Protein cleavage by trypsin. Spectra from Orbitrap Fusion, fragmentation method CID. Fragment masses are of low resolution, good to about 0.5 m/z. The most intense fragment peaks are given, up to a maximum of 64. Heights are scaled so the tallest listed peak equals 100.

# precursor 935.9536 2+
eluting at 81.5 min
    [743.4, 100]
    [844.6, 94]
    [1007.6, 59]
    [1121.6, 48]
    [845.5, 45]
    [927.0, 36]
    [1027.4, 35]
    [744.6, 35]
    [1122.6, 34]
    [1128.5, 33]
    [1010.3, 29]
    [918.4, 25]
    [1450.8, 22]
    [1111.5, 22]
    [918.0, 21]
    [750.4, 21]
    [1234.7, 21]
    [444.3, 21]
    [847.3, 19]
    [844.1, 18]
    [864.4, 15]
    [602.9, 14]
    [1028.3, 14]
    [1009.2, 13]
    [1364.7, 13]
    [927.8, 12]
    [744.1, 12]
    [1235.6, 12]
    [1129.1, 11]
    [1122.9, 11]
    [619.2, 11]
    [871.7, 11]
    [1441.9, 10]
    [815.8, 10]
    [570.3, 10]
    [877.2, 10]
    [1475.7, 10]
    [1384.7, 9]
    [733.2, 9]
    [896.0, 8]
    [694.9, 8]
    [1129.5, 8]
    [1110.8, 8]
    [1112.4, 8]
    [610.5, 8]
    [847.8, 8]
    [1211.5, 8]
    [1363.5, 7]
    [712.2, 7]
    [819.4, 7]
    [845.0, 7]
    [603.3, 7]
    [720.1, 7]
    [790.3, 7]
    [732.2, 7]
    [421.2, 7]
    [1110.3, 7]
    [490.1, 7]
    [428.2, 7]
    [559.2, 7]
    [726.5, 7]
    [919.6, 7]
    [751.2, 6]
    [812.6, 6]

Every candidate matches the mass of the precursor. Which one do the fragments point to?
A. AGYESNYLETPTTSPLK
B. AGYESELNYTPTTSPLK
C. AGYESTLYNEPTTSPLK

(B)
Ion matches (b and y): 10 for A, 15 for B and 8 for C.

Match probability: 99%
Assignments: b4 421.2 | y4 444.3 | b5-H2O 490.1 | b6-H2O 619.2 | y7-NH3 726.5 | y7 743.4 | b7 750.4 | b7 M+1 751.2 | y14^2 790.3 | y8 844.6 | b8-NH3 847.3 | b8 864.4 | parent-H2O^2 927.0 | y9 1007.6 | b9-NH3 1010.3 | b9 1027.4 | b9 M+1 1028.3 | b10-NH3 1111.5 | b10-NH3 M+1 1112.4 | y10 1121.6 | y10 M+1 1122.6 | b10 1128.5 | y11 1234.7 | y11 M+1 1235.6 | y13 1450.8